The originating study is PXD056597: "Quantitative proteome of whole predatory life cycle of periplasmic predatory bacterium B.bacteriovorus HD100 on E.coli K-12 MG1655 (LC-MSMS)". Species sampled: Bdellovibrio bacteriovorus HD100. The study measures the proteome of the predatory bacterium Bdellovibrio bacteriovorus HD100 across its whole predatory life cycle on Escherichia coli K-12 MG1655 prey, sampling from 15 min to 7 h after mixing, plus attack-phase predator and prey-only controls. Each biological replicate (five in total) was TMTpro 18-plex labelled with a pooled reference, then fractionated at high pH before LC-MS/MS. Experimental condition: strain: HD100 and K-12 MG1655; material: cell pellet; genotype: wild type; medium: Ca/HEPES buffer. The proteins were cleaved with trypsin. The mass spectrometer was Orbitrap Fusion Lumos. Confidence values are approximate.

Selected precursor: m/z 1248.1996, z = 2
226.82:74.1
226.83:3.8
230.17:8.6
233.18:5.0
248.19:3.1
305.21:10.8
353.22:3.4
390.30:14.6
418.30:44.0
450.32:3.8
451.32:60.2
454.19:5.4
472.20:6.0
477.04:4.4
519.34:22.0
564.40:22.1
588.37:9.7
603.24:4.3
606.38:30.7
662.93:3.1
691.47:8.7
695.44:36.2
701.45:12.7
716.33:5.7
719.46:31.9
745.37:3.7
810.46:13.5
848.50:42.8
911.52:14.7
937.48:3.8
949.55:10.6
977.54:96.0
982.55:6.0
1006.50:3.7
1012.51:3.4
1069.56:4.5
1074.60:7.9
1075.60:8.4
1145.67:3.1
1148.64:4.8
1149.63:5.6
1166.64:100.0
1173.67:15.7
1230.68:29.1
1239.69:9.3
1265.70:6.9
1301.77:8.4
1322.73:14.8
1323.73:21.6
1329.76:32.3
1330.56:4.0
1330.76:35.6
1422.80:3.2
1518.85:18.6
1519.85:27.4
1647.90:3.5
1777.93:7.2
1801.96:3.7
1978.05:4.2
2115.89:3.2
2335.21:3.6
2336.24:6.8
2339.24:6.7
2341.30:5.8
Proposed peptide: (tmtpro)-LTSIEEPVGVPSATDMIK(tmtpro)
Certainty: 99%
Alternatives: none close
Modified residues: a TMTpro tag on the N-terminus and a TMTpro tag on K18
Elemental formula: C98[13C]14H189N21[15N]4O35S
Explained intensity: 81%
Bonds covered: 16 of 17
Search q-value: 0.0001
Protein: Probable DNA-binding stress protein (Bd1236, Q6MNL2)
Protein positions: 99-116
Annotation: 1166.64 -> y_8; 977.54 -> b_6; 451.32 -> y_1; 418.30 -> b_1; 848.50 -> b_5; 695.44 -> y_3; 1330.76 -> b_10 isotope; 1329.76 -> b_10; 719.46 -> b_4; 606.38 -> b_3; 1230.68 -> b_9; 1519.85 -> y_12 isotope; 564.40 -> y_2; 519.34 -> b_2; 1323.73 -> y_10 isotope; 1518.85 -> y_12; 1173.67 -> b_8; 1322.73 -> y_10; 911.52 -> y_5; 390.30 -> a_1; 810.46 -> y_4; 701.45 -> b_4-H2O; 305.21 -> whole tag; 949.55 -> a_6; 588.37 -> b_3-H2O; 691.47 -> a_4; 1301.77 -> a_10; 1075.60 -> b_7 isotope; 1074.60 -> b_7; 1265.70 -> y_9; 982.55 -> y_6; 472.20 -> int(PSATD); 1148.64 -> y_8-H2O; 603.24 -> int(PSATDM); 1647.90 -> y_13; 353.22 -> int(PVGV); 1145.67 -> a_8